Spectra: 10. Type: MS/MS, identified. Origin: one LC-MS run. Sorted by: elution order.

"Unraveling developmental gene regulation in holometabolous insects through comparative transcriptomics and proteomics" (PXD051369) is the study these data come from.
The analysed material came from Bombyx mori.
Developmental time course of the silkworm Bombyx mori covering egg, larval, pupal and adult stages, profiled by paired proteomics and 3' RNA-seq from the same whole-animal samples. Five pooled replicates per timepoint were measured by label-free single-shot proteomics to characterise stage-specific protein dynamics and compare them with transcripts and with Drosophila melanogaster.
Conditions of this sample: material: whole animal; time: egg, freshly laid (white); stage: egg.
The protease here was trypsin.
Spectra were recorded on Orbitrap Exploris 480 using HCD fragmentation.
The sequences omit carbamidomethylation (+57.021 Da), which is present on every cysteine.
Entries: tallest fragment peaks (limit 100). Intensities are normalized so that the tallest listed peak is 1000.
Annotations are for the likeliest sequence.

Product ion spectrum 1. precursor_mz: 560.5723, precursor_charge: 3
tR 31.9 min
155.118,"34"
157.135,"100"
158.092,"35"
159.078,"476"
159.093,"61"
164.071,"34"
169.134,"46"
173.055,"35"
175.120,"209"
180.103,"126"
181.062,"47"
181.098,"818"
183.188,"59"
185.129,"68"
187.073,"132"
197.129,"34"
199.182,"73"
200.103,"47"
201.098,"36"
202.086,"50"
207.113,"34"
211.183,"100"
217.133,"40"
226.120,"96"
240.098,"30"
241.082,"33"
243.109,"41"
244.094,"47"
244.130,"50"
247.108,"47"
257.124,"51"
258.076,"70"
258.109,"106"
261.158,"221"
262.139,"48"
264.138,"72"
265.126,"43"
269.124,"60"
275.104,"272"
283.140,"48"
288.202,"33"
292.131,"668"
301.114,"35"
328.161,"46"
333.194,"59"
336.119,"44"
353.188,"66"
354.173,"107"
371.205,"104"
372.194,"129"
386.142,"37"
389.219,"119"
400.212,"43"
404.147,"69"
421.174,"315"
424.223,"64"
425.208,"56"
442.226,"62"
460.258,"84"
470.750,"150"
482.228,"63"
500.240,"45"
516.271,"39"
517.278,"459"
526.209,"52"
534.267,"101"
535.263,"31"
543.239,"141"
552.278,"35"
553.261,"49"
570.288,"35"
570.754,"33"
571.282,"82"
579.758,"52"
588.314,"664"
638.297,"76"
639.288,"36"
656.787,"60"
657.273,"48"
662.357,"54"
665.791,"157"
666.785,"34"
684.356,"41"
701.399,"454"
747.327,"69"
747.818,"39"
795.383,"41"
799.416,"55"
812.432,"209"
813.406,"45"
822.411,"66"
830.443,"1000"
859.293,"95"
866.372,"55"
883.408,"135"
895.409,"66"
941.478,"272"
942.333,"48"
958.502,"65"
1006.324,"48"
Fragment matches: 159.078 -> a2, 159.093 -> imm(W), 187.073 -> b2, 333.194 -> y2, 400.212 -> y6^2, 534.267 -> y4, 570.754 -> y9-H2O^2, 579.758 -> y9^2, 656.787 -> y11-H2O^2, 657.273 -> y11-NH3^2, 662.357 -> y5, 665.791 -> y11^2, 747.327 -> y12^2, 799.416 -> y6
Possible identities: {"DAYGDEDDHKNSWK": "90%"}
Chemical formula: C71H98N20O28 | Cleavages seen: 7 of 13 | Neutral mass: 1678.695 Da

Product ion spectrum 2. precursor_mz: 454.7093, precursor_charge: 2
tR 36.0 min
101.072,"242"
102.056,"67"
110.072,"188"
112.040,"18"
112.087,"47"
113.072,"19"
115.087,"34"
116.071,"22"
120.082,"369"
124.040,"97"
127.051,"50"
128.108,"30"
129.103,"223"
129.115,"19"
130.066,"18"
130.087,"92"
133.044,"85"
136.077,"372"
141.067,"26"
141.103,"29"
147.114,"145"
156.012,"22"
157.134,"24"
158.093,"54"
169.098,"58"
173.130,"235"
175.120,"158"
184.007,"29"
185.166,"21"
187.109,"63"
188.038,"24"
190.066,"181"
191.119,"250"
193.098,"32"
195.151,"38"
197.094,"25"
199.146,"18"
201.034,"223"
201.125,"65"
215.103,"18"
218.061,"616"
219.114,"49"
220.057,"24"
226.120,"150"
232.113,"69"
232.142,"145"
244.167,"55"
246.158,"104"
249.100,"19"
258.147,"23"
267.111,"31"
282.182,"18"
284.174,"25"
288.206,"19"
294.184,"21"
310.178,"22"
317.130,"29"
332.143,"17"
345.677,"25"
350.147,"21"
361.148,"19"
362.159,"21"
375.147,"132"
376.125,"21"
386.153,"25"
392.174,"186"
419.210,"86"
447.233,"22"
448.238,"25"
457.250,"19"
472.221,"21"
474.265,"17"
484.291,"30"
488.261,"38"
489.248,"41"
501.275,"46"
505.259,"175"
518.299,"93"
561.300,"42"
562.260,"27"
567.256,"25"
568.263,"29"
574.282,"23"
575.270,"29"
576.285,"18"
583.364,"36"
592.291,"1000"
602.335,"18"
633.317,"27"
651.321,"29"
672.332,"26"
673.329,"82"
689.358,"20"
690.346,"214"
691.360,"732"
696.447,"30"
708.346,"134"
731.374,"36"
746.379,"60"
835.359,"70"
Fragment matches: 112.087 -> imm(R-NH3), 129.115 -> imm(R), 133.044 -> imm(C(cam)), 158.093 -> y1-NH3, 175.120 -> y1, 190.066 -> a2, 218.061 -> b2, 232.142 -> y2, 317.130 -> b3, 375.147 -> y3-NH3, 386.153 -> b4-H2O, 392.174 -> y3, 505.259 -> y4, 574.282 -> y5-H2O, 575.270 -> y5-NH3, 592.291 -> y5, 691.360 -> y6
Possible identities: {"GCVSICGR": "99%"}
Chemical formula: C34H61N13O12S2 | Cleavages seen: 6 of 7 | Neutral mass: 907.404 Da

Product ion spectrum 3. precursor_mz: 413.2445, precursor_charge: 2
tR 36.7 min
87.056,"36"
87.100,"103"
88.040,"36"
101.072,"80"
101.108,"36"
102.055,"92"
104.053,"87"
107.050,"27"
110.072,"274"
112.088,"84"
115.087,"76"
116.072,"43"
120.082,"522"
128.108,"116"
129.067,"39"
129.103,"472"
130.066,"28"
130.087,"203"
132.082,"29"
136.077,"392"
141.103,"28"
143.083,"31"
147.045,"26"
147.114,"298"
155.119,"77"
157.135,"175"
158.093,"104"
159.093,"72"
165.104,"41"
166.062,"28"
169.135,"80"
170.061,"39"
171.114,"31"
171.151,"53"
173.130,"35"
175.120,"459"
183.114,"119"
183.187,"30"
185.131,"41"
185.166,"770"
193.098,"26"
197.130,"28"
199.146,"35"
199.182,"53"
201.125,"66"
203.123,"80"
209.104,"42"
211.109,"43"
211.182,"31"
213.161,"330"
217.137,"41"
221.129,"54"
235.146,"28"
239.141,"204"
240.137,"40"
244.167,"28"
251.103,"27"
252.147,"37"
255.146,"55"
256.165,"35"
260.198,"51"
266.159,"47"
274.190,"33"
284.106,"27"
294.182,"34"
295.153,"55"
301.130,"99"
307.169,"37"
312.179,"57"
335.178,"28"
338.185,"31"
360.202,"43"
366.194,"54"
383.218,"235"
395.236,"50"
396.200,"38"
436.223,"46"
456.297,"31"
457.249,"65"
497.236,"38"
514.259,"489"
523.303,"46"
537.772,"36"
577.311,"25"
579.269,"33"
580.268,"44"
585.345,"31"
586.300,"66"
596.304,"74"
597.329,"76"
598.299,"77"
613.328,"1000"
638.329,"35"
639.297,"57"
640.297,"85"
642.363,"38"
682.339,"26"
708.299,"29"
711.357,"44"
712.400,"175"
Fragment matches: 104.053 -> imm(M), 110.072 -> imm(H), 112.088 -> imm(R-NH3), 158.093 -> y1-NH3, 171.151 -> internal-VV-CO, 175.120 -> y1, 185.166 -> a2, 199.146 -> internal-VV, 209.104 -> internal-AH, 213.161 -> b2, 295.153 -> y2-NH3, 307.169 -> y5^2, 312.179 -> y2, 366.194 -> y3-NH3, 383.218 -> y3, 497.236 -> y4-NH3, 514.259 -> y4, 596.304 -> y5-NH3, 613.328 -> y5, 712.400 -> y6
Possible identities: {"LVVMAHR": "99%"}
Chemical formula: C36H64N12O8S | Cleavages seen: 6 of 6 | Neutral mass: 824.474 Da

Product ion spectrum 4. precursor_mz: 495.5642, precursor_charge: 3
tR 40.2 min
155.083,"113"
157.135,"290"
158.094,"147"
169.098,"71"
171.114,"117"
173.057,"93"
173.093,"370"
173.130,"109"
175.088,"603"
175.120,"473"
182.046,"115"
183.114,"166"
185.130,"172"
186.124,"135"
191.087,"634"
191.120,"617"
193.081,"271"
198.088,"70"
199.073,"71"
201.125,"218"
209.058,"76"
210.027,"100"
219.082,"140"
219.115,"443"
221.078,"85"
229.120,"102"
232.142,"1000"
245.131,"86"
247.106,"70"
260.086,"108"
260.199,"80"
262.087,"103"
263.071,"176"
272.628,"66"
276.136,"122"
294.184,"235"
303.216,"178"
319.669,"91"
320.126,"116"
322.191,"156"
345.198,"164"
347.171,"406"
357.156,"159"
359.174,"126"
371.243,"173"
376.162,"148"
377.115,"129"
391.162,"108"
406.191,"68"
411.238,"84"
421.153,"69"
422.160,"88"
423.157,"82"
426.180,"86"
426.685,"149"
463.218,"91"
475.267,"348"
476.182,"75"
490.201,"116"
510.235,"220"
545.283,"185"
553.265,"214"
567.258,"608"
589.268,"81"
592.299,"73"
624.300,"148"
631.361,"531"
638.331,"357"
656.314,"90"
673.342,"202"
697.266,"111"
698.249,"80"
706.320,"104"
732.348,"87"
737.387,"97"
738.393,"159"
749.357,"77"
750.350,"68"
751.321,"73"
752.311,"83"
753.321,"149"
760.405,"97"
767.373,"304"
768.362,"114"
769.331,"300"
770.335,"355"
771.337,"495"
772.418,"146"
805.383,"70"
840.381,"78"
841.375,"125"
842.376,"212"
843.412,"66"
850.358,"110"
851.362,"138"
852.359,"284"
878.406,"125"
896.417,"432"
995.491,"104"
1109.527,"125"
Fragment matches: 201.125 -> a2, 229.120 -> b2, 303.216 -> y2, 319.669 -> y5^2, 475.267 -> y4, 490.201 -> b4, 589.268 -> b5, 638.331 -> y5, 749.357 -> y6-H2O, 750.350 -> y6-NH3, 767.373 -> y6, 878.406 -> y7-H2O, 896.417 -> y7, 995.491 -> y8, 1109.527 -> y9
Possible identities: {"LDM[+15.9949]NVEEYGDRK": "90%"}
Chemical formula: C61H97N17O24S | Cleavages seen: 8 of 11 | Neutral mass: 1483.671 Da

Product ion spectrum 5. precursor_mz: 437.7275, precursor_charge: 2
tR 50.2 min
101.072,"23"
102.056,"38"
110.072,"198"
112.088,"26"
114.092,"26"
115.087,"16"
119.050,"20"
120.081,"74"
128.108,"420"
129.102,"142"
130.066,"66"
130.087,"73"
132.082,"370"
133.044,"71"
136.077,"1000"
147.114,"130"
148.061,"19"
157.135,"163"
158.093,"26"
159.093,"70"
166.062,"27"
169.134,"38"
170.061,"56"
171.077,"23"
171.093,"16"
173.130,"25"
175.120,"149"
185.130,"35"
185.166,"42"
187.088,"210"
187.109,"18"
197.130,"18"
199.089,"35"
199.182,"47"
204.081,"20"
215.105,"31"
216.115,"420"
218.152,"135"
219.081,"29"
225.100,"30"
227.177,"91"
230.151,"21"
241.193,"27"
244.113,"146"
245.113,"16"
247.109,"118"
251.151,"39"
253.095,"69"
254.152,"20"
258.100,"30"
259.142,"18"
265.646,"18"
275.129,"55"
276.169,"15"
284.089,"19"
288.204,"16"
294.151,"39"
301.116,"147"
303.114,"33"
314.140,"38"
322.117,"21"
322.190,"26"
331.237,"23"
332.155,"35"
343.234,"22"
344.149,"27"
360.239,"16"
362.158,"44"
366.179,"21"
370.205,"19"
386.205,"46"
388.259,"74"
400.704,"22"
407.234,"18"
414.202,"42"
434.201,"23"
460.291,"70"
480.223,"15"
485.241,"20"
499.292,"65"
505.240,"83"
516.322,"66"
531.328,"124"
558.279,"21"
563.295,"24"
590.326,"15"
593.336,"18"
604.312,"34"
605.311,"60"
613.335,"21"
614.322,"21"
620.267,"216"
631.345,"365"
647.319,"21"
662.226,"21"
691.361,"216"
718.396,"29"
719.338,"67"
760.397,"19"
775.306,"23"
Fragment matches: 101.072 -> imm(Q), 129.102 -> y1-H2O, 130.087 -> y1-NH3, 147.114 -> y1, 159.093 -> imm(W), 216.115 -> a2, 218.152 -> y2, 244.113 -> b2, 301.116 -> internal-DQG, 331.237 -> y3, 388.259 -> y4, 400.704 -> y7-NH3^2, 414.202 -> internal-DQGL, 499.292 -> y5-NH3, 516.322 -> y5, 613.335 -> y6-H2O, 614.322 -> y6-NH3, 631.345 -> y6
Possible identities: {"GWDQGLAK": "99%"}
Chemical formula: C39H59N11O12 | Cleavages seen: 6 of 7 | Neutral mass: 873.440 Da

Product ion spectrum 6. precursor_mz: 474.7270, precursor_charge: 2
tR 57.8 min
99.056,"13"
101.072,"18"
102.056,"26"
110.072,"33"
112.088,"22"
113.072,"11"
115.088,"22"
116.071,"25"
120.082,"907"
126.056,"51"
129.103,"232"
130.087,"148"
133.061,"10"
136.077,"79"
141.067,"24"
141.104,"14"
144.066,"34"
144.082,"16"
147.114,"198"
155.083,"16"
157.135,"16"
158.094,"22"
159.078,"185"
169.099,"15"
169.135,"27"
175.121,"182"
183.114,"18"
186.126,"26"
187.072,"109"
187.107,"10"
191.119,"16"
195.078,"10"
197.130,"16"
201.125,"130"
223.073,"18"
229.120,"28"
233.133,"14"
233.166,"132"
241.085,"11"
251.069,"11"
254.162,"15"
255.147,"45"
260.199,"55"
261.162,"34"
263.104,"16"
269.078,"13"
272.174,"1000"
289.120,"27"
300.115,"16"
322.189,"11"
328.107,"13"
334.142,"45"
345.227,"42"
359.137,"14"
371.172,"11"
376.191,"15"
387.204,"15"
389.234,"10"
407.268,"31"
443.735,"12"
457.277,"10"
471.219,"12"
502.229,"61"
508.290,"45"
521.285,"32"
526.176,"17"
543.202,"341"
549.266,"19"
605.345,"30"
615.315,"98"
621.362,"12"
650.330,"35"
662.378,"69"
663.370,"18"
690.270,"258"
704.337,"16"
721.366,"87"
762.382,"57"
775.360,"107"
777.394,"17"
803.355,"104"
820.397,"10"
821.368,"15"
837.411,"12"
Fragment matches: 112.088 -> imm(R-NH3), 120.082 -> imm(F), 158.094 -> y1-NH3, 159.078 -> a2, 175.121 -> y1, 187.072 -> b2, 201.125 -> internal-LD-CO, 229.120 -> internal-LD, 233.166 -> internal-FL-CO, 254.162 -> y2-H2O, 255.147 -> y2-NH3, 261.162 -> internal-FL, 272.174 -> y2, 334.142 -> b3, 376.191 -> internal-FLD, 387.204 -> y3, 502.229 -> y4, 615.315 -> y5, 762.382 -> y6
Possible identities: {"DAFLDDPR": "99%"}
Chemical formula: C41H61N11O15 | Cleavages seen: 6 of 7 | Neutral mass: 947.439 Da

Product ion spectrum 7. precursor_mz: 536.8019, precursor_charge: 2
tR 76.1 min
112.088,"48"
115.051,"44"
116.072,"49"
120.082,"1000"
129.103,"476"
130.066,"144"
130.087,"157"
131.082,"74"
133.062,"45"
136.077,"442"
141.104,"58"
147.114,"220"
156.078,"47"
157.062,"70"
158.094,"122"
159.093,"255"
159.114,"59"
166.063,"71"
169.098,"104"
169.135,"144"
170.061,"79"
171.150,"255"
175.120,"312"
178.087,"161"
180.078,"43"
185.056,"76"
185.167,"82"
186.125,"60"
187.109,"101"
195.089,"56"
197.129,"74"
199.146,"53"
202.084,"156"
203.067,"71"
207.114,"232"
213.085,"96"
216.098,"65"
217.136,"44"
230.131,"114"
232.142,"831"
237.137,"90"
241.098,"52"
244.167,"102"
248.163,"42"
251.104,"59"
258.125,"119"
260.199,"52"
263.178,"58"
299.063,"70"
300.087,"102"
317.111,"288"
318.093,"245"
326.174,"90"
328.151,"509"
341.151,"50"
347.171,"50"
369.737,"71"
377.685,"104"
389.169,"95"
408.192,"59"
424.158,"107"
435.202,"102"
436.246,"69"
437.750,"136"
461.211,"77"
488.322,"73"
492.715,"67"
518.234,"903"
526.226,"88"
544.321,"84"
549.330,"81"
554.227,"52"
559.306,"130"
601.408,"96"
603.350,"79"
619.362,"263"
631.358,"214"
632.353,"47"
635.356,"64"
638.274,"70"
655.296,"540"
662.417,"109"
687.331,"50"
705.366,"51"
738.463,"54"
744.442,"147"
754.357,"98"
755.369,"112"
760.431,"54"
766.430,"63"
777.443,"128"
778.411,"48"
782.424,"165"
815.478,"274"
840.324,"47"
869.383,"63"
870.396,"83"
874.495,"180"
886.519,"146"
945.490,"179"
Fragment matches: 112.088 -> imm(R-NH3), 158.094 -> y1-NH3, 159.093 -> imm(W), 175.120 -> y1, 230.131 -> a2, 258.125 -> b2, 544.321 -> y5, 631.358 -> y6, 744.442 -> y7, 815.478 -> y8, 886.519 -> y9
Possible identities: {"WAALSGALQR": "90%"}
Chemical formula: C48H77N15O13 | Cleavages seen: 6 of 9 | Neutral mass: 1071.589 Da

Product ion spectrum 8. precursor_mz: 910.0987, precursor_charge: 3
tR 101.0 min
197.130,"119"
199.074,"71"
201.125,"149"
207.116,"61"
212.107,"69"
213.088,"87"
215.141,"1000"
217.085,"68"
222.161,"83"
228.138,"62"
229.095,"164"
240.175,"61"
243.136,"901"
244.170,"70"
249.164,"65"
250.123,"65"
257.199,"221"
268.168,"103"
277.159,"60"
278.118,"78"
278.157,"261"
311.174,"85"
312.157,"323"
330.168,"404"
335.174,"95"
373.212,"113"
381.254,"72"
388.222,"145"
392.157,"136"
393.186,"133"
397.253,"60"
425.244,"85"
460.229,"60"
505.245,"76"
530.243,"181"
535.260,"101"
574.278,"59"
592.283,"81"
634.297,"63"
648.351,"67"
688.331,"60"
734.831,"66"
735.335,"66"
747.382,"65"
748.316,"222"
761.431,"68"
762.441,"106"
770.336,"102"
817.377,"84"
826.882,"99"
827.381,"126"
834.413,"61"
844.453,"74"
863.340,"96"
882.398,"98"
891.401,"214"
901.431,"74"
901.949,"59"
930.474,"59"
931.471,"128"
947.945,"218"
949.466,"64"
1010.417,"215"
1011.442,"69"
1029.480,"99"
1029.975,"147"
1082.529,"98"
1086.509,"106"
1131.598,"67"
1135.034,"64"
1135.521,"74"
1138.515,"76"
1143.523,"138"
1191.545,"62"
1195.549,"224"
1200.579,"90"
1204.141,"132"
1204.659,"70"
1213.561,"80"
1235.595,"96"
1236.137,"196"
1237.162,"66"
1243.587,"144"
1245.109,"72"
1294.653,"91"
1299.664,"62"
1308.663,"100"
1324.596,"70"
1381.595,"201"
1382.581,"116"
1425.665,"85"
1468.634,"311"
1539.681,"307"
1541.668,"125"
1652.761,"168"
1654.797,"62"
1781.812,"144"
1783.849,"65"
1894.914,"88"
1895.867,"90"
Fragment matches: 199.074 -> internal-ES-H2O, 201.125 -> internal-SL, 215.141 -> a2, 217.085 -> internal-ES, 228.138 -> internal-LN, 229.095 -> internal-NN, 243.136 -> b2, 249.164 -> internal-YL-CO, 250.123 -> internal-NY-CO, 277.159 -> internal-YL, 278.118 -> internal-NY, 278.157 -> y2, 312.157 -> b3-H2O, 330.168 -> b3, 393.186 -> y3, 425.244 -> b4-H2O, 505.245 -> internal-LNNY, 530.243 -> y4, 734.831 -> y13^2, 735.335 -> y13^2+i, 748.316 -> y6, 770.336 -> y14^2, 817.377 -> b7-NH3, 826.882 -> y15^2, 827.381 -> y15^2+i, 834.413 -> b7, 863.340 -> y7, 882.398 -> y16-H2O^2, 891.401 -> y16^2, 930.474 -> b8-NH3, 947.945 -> y17^2, 1010.417 -> y8, 1029.480 -> y18^2, 1029.975 -> y18^2+i, 1086.509 -> y19^2, 1138.515 -> y9, 1143.523 -> y20^2, 1191.545 -> y21-NH3^2, 1195.549 -> y10, 1243.587 -> y22^2, 1324.596 -> y11, 1381.595 -> y12, 1468.634 -> y13, 1539.681 -> y14, 1652.761 -> y15, 1781.812 -> y16, 1894.914 -> y17
Possible identities: {"IESLNNYLELASGEGKFDSMHDMK": "99%"}
Chemical formula: C117H182N30O41S2 | Cleavages seen: 20 of 23 | Neutral mass: 2727.274 Da

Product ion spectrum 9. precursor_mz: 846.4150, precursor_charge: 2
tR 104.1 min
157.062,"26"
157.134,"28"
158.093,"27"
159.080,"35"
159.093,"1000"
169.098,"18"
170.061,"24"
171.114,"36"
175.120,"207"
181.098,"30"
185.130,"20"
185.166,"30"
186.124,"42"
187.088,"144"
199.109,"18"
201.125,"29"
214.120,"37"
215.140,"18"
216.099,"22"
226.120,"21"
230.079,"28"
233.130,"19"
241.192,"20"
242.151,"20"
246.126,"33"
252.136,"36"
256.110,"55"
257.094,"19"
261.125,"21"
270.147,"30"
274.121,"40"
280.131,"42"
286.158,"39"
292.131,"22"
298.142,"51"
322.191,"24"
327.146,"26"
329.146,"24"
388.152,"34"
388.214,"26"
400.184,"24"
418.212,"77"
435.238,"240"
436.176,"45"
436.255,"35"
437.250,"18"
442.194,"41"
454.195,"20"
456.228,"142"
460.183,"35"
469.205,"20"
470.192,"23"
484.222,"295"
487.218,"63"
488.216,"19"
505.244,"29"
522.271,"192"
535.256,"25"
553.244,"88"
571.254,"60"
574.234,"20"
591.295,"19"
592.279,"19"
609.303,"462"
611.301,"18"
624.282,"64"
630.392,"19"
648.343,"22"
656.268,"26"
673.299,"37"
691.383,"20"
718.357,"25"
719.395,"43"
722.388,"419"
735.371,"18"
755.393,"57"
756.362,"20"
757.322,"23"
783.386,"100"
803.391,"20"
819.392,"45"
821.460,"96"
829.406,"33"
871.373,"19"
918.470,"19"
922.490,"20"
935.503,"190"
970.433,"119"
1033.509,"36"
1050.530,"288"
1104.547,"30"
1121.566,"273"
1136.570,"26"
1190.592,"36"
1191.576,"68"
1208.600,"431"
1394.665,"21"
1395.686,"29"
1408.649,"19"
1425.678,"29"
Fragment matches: 158.093 -> y1-NH3, 159.093 -> imm(W), 175.120 -> y1, 186.124 -> internal-NV-CO, 201.125 -> internal-IS, 214.120 -> internal-NV, 230.079 -> internal-DN, 233.130 -> internal-PY-CO, 246.126 -> internal-WS-CO, 256.110 -> internal-WS-H2O, 261.125 -> internal-PY, 270.147 -> a3, 274.121 -> internal-WS, 280.131 -> b3-H2O, 286.158 -> internal-VW, 298.142 -> b3, 329.146 -> internal-DNV, 388.152 -> internal-SADN, 400.184 -> internal-ADNV, 418.212 -> y3-NH3, 435.238 -> y3, 456.228 -> a4, 460.183 -> internal-WSAD, 484.222 -> b4, 505.244 -> y4-NH3, 522.271 -> y4, 553.244 -> b5-H2O, 571.254 -> b5, 591.295 -> y5-H2O, 592.279 -> y5-NH3, 609.303 -> y5, 624.282 -> b6-H2O, 722.388 -> y6, 757.322 -> b7, 821.460 -> y7, 918.470 -> y8-NH3, 935.503 -> y8, 970.433 -> b9, 1033.509 -> y9-NH3, 1050.530 -> y9, 1104.547 -> y10-NH3, 1121.566 -> y10, 1190.592 -> y11-H2O, 1191.576 -> y11-NH3, 1208.600 -> y11
Possible identities: {"[-17.0265]-QSVWSADNVISSPYR": "90%"}
Chemical formula: C75H110N20O25 | Cleavages seen: 11 of 14 | Neutral mass: 1690.815 Da

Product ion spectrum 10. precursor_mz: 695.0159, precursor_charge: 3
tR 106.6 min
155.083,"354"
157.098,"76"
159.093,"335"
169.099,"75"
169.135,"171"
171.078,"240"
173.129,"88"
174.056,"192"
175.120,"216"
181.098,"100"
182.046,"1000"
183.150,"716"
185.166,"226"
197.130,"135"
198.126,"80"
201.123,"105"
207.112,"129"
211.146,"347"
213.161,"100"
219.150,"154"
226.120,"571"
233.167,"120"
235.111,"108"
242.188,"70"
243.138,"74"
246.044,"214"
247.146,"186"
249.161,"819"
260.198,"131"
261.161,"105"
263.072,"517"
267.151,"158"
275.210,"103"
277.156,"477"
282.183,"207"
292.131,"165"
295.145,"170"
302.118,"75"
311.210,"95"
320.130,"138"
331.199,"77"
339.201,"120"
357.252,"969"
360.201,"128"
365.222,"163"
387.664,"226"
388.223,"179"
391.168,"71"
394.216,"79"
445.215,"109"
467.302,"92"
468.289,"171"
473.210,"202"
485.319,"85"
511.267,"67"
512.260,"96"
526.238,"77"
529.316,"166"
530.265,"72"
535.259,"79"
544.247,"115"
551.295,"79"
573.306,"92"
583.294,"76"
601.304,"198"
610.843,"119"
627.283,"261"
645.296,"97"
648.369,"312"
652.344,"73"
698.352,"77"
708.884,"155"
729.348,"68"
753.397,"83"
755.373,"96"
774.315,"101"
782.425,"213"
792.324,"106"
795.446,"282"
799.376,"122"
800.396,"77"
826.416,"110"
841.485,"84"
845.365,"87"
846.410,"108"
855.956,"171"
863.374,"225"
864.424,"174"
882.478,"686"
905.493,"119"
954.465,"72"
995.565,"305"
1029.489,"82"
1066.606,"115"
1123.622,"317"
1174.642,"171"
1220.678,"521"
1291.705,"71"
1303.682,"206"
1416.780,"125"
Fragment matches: 226.120 -> internal-APG, 242.188 -> y2-H2O, 260.198 -> y2, 263.072 -> b2, 282.183 -> internal-PIA, 302.118 -> internal-ATM[+15.9949]-H2O, 320.130 -> internal-ATM[+15.9949], 357.252 -> y3, 391.168 -> internal-ATM[+15.9949]A, 445.215 -> a4, 467.302 -> y4-H2O, 468.289 -> y4-NH3, 473.210 -> b4, 526.238 -> b5-H2O, 530.265 -> internal-PIATM[+15.9949], 544.247 -> b5, 573.306 -> internal-PGALSF, 601.304 -> internal-PIATM[+15.9949]A, 610.843 -> y11^2, 627.283 -> b6-H2O, 645.296 -> b6, 774.315 -> b7-H2O, 795.446 -> y6, 799.376 -> b8-CH4SO, 845.365 -> b8-H2O, 863.374 -> b8, 882.478 -> y7, 995.565 -> y8, 1066.606 -> y9, 1123.622 -> y10, 1220.678 -> y11, 1291.705 -> y12
Possible identities: {"DM[+15.9949]PIATM[+15.9949]APGALSFYQPLK": "99%"}
Chemical formula: C94H147N21O28S2 | Cleavages seen: 13 of 18 | Neutral mass: 2082.026 Da